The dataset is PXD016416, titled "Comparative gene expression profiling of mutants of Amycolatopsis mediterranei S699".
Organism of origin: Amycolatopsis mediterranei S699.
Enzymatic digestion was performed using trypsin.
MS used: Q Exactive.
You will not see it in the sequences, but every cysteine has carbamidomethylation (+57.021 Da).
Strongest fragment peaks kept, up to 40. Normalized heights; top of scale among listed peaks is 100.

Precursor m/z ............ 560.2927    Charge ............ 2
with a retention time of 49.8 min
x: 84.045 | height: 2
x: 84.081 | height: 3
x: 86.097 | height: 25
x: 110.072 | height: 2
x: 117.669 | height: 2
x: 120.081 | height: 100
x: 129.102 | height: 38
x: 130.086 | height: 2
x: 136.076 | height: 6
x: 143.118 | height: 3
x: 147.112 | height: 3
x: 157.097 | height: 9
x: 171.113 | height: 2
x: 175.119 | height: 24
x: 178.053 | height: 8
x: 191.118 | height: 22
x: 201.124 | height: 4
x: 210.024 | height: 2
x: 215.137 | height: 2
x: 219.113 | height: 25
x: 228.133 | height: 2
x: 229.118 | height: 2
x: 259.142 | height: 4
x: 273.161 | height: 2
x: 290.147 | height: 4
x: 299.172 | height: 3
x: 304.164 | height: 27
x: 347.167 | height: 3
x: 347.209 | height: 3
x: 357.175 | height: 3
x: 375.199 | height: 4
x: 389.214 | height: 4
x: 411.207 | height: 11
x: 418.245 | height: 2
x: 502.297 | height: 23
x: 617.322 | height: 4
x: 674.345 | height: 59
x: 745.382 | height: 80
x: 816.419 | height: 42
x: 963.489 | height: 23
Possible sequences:
1. GVFAAGDLVDR [confident, 99%]
Mods: none; Calculated mass: 1118.5720 Da; Mass error: -1.0 ppm; Bonds covered: 9 of 10; Source protein: Thioredoxin reductase (RAM_47960, A0A9R0P8I3); Organism: Amycolatopsis mediterranei; Observed mass: 1118.571 Da; Peptide ends: one end was not made by the enzyme; Order not fixed by the main ion series: G1-V2
Fragment matches:
86.097: imm L/I
120.081: imm F
129.102: a2+
157.097: b2+
175.119: y1+
191.118: internal FA-CO
201.124: internal DL-CO
219.113: internal FA
229.118: internal DL
290.147: y2+
304.164: b3+
347.209: a4+
357.175: internal AGDL
375.199: b4+
389.214: y3+
502.297: y4+
617.322: y5+
674.345: y6+
745.382: y7+
816.419: y8+
963.489: y9+